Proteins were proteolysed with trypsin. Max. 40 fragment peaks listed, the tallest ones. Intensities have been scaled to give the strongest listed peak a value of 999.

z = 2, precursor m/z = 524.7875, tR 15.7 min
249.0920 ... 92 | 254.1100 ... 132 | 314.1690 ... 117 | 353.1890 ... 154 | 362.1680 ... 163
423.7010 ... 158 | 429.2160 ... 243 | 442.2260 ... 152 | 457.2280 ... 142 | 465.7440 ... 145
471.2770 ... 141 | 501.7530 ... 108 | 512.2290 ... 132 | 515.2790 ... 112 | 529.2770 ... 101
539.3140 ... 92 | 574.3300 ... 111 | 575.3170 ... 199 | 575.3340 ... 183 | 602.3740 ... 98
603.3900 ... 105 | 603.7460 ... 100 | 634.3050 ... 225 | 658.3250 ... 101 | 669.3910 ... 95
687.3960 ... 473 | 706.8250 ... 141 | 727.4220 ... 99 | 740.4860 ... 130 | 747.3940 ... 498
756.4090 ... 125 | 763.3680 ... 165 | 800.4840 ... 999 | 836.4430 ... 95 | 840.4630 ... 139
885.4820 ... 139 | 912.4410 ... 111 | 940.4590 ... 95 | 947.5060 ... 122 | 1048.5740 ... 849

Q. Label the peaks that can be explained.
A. 249.0920 [b2]; 314.1690 [LAE internal]; 362.1680 [b3]; 442.2260 [LAEQ internal]; 465.7440 [y8-NH3²⁺]; 574.3300 [y5]; 669.3910 [y6-H2O]; 687.3960 [y6]; 800.4840 [y7]; 947.5060 [y8]

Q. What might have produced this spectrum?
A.
1. TM[Oxidation]LLAEQVK, 98%

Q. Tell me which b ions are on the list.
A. b2 and b3.